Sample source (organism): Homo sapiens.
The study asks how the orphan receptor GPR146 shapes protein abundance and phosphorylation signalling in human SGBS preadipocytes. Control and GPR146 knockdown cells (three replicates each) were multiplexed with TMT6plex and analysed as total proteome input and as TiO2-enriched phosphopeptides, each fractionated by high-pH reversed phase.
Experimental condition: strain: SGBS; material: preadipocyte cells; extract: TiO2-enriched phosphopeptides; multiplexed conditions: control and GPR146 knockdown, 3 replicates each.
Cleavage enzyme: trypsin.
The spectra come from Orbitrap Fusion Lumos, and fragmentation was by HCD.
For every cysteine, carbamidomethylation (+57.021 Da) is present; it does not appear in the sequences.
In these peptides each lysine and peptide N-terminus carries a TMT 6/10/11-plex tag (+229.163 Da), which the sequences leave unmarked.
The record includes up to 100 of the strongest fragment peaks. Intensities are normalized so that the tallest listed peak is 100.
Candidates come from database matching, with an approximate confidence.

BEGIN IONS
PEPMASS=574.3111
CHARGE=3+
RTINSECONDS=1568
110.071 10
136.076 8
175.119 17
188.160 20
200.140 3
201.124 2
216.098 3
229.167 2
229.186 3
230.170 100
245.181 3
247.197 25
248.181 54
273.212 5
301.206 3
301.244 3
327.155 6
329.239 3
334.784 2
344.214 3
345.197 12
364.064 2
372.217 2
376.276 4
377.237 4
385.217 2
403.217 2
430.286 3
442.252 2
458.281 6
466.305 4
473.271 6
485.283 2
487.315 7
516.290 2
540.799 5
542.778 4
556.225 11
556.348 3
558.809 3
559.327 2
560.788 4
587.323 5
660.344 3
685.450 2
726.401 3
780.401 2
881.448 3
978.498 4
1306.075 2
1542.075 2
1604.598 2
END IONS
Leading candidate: DIERPTYTNLNR
Assignment confidence: 0.99
Mods: only the fixed ones; Chemical formula: C71[13C]4H122N21[15N]O24; Theoretical neutral mass: 1719.9107 Da; Peptide ends: one end was not made by the enzyme; Residues the ladder does not order: Y7-T8, L10-N11
Peak labels: 175.119: y1+ | 516.290: y4+ | 780.401: y6+ | 881.448: y7+ | 978.498: y8+ | 345.197: b1+ | 458.281: b2+ | 587.323: b3+ | 372.217: b4++ | 660.344: b9++ | 385.217: y3-NH3+ | 726.401: b4-NH3+ | 430.286: a2+ | 559.327: a3+ | 136.076: Imm-Y | 230.170: intact tag